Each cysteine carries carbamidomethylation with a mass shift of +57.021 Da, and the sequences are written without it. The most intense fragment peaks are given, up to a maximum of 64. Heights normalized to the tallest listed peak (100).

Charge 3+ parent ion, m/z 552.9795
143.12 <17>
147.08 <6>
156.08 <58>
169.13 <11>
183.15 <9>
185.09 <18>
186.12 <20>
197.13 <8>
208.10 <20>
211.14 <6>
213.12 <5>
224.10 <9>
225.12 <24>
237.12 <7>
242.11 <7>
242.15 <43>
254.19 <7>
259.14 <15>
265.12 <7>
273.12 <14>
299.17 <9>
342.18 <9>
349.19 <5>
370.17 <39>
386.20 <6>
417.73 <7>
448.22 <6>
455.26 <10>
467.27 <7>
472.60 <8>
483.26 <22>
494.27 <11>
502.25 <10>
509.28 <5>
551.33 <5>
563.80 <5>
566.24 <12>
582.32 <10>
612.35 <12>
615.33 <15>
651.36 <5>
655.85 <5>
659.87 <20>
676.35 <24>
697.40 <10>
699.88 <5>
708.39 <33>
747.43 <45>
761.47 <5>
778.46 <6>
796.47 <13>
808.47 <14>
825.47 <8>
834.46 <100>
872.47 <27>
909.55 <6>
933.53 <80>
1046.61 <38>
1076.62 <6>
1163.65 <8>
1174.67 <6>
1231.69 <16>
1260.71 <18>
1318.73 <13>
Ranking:
  LQPSGQLVSPRPAGLH [99%]
Molecular formula: C73H121N23O21; Backbone bonds with an ion: 11 of 15; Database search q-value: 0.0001; Source protein: Matrix metalloproteinase-25 (Mmp25, Q3U435); Species: Mus musculus; Observed mass: 1655.917 Da; Order not shown by the fragments: L1-Q2, P10-R11, A13-L15
Fragment assignments:
143.12 <17> ?
147.08 <6> ?
156.08 <58> y1
169.13 <11> ?
183.15 <9> ?
185.09 <18> int PS
186.12 <20> ?
197.13 <8> ?
208.10 <20> ?
211.14 <6> ?
213.12 <5> ?
224.10 <9> int PSG-H2O
225.12 <24> b2-NH3
237.12 <7> ?
242.11 <7> int PSG
242.15 <43> b2
254.19 <7> ?
259.14 <15> ?
265.12 <7> ?
273.12 <14> int SGQ
299.17 <9> int GQL
342.18 <9> ?
349.19 <5> ?
370.17 <39> int QPSG
386.20 <6> int SGQL
417.73 <7> y8(2+)
448.22 <6> ?
455.26 <10> a5
467.27 <7> y9(2+)
472.60 <8> y14(3+)
483.26 <22> b5
494.27 <11> y5
502.25 <10> ?
509.28 <5> ?
551.33 <5> ?
563.80 <5> ?
566.24 <12> ?
582.32 <10> int PSGQLV
612.35 <12> ?
615.33 <15> ?
651.36 <5> y13-NH3(2+)
655.85 <5> ?
659.87 <20> y13(2+)
676.35 <24> ?
697.40 <10> ?
699.88 <5> y14-NH3(2+)
708.39 <33> y14(2+)
747.43 <45> y7
761.47 <5> ?
778.46 <6> ?
796.47 <13> ?
808.47 <14> ?
825.47 <8> ?
834.46 <100> y8
872.47 <27> ?
909.55 <6> ?
933.53 <80> y9
1046.61 <38> y10
1076.62 <6> ?
1163.65 <8> b11
1174.67 <6> y11
1231.69 <16> y12
1260.71 <18> b12
1318.73 <13> y13

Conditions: No protease was added before measurement. Instrument | Q Exactive.